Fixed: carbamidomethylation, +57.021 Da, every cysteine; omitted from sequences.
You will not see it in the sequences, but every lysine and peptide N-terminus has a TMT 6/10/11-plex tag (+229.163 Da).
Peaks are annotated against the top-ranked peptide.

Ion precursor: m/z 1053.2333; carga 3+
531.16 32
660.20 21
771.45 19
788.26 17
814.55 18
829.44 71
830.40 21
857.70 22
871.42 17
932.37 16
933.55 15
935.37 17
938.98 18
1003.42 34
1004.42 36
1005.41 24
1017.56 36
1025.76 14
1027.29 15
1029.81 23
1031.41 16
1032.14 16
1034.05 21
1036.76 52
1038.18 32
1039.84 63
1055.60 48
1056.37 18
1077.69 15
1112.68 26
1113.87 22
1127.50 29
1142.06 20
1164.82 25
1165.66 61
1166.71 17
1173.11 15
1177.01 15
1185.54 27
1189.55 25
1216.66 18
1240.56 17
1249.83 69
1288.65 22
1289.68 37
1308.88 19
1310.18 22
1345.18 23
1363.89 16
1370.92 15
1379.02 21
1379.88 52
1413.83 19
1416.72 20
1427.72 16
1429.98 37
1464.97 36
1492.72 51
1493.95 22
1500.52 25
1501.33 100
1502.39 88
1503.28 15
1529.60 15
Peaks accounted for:
829.44	y7
1055.60	y9 +PE
871.42	y13++
935.37	y14++ +Q
1142.06	y18++
1185.54	y19++ +S
1249.83	y20++ +Q
1379.88	y22++ +ME
531.16	b3 +AVM
660.20	b4 +E
788.26	b5 +Q
932.37	b7 +SG
1003.42	b8 +A
1189.55	b9 +W
1288.65	b10 +V
1416.72	b11 +Q
1529.60	b12 +L
1363.89	b21++
1427.72	b22++ +Q
1492.72	b23++ +E
771.45	b5-NH3 or y11++
830.40	y7 13C
Interpretation: AVMEQSGAWVQLSQ(deam)KPEGINLQER
Match confidence: medium
Alternatives: AVMEQSGAWVQLSQKPEGINLQER as its M+1 isotope [very low]; AVMEQSGAWVQLSQKPEGIN(deam)LQER [very low]
Species: Homo sapiens
Neutral mass: 3156.678 Da

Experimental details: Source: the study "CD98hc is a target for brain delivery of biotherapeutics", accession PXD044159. The sample under study is from Homo sapiens. Proteins were digested with trypsin. The mass spectrometer used was Orbitrap Fusion, with CID as the fragmentation method. Expect fragment mass errors of up to 0.5 m/z.